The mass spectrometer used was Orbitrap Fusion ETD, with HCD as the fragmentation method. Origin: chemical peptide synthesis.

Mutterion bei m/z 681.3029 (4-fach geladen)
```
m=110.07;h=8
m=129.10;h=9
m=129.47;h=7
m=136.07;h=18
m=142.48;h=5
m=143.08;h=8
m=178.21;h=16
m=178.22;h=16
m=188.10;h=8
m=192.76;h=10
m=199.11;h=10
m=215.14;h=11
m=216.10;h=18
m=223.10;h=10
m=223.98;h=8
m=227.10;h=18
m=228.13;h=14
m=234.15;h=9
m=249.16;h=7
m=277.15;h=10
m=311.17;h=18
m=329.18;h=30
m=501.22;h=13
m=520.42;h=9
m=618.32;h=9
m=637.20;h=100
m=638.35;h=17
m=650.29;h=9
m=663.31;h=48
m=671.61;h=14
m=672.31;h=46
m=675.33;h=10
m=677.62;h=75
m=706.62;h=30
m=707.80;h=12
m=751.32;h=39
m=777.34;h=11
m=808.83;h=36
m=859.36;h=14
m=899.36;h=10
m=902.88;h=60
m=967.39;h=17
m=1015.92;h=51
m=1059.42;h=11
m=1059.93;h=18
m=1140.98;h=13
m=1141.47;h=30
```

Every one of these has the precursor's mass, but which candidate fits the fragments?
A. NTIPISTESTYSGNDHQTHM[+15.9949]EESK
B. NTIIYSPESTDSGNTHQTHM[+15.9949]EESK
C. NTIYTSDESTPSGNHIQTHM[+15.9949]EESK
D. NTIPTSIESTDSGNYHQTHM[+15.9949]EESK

Option: B; peptide: NTIIYSPESTDSGNTHQTHM[+15.9949]EESK.

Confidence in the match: confident
Marked peaks: imm H = 110.07; y(1)-H2O+ = 129.10; imm Y = 136.07; a(2)+ = 188.10; int. PE-CO = 199.11; int. TI = 215.14; b(2)+ = 216.10; int. PE = 227.10; y(2)+ = 234.15; int. IY-CO = 249.16; int. IY = 277.15; b(3)-H2O+ = 311.17; b(3)+ = 329.18; y(13)+++ = 501.22; b(6)-NH3+ = 675.33; y(18)+++ = 677.62; y(19)+++ = 706.62; y(12)++ = 707.80; y(13)++ = 751.32; y(14)++ = 808.83; y(16)++ = 902.88; y(17)++ = 967.39; y(18)++ = 1015.92; y(19)++ = 1059.42; y(19)++ 13C = 1059.93; y(20)++ = 1140.98; y(20)++ 13C = 1141.47